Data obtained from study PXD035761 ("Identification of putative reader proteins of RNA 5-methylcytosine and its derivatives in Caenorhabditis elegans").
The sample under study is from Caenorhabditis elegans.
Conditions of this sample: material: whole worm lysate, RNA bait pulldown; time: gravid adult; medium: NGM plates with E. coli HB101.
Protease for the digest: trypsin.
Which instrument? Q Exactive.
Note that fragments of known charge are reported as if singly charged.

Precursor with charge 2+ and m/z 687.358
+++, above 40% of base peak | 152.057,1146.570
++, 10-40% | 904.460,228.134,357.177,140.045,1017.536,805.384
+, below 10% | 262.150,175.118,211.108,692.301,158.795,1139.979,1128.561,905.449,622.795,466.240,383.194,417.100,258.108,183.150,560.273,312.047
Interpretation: VQEIVLEMQER (confidence 0.99)
Mods: none | Chemical formula: C58H100N16O20S | Monoisotopic mass: 1372.7021 Da | Protein: Tryptophan--tRNA ligase, cytoplasmic (wars-1, G5EDY2) | Observed mass: 1372.701 Da
Annotated peaks:
m/z 175.12: y1
m/z 211.11: b2-NH3
m/z 228.13: b2
m/z 258.11: int(QE)
m/z 357.18: b3
m/z 692.30: y5
m/z 805.38: y6
m/z 904.46: y7
m/z 1017.54: y8
m/z 1128.56: y9-H2O
m/z 1146.57: y9